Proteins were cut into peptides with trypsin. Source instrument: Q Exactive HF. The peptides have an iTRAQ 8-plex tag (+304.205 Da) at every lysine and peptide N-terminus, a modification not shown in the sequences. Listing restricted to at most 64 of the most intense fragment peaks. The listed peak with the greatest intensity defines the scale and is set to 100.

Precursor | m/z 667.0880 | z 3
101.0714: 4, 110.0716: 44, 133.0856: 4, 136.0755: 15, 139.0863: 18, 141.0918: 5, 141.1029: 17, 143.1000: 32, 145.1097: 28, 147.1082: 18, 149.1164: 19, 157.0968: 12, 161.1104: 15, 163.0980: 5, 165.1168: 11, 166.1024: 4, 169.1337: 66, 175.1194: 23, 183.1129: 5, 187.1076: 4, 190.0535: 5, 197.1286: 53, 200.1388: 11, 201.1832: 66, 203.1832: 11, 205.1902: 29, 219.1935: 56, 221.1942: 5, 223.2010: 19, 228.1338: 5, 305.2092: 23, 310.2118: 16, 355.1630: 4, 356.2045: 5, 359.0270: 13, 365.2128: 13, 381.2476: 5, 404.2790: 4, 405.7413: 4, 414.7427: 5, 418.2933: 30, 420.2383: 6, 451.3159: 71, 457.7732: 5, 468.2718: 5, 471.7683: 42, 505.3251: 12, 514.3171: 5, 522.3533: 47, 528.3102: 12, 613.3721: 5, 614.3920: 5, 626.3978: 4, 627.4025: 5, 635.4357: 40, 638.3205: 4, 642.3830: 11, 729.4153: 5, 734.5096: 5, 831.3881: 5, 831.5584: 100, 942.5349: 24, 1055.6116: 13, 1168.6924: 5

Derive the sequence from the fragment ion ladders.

The uncharged mass of the precursor at m/z 667.0880 (3+) is 1998.242 Da.

For the y series, read from the C-terminus and start from water plus a proton (19.018):
y1 451.3159: +432.2981 = K(+304.21)
y2 522.3533: +71.0374 = A
y3 635.4357: +113.0824 = L/I
y4 734.5096: +99.0739 = V
y5 831.5584: +97.0488 = P
Remainder from the last y ion to MH+: 1167.69 = a gap, left open

Take a proton (1.007) as the start and read the b series from the N-terminus:
b1 418.2933: +417.2860 = L/I with the terminal +304.21
b2 505.3251: +87.0318 = S
b3 642.3830: +137.0579 = H
b4 729.4153: +87.0323 = S
b6 942.5349: +213.1196 = a gap that may be G + R, or N + V (this step gives no order)
b7 1055.6116: +113.0767 = L/I
b8 1168.6924: +113.0808 = L/I

So far the sequence reads LSHS<213.1196>LLPVLAK, with masses in place of the unread parts. L is written for L/I.

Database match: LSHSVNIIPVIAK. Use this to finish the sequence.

213.1196 Da is VN, whose residues add up to 213.111.
The peptide's calculated mass is 1998.245 Da.

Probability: 0.99
Fragment annotation: 110.0716 imm(H), 169.1337 int. PV-CO, 187.1076 int. SV, 197.1286 int. PV, 200.1388 int. NI-CO, 228.1338 int. NI, 305.2092 tag ion, 310.2118 int. IPV, 356.2045 b4-H2O^2, 365.2128 b4^2, 381.2476 int. PVIA, 405.7413 b5-H2O^2, 414.7427 b5^2, 418.2933 b1, 451.3159 y1, 471.7683 b6^2, 505.3251 b2, 522.3533 y2, 528.3102 b7^2, 614.3920 a3, 627.4025 y9-NH3^2, 635.4357 y3, 642.3830 b3, 729.4153 b4, 734.5096 y4, 831.5584 y5, 942.5349 b6, 1055.6116 b7, 1168.6924 b8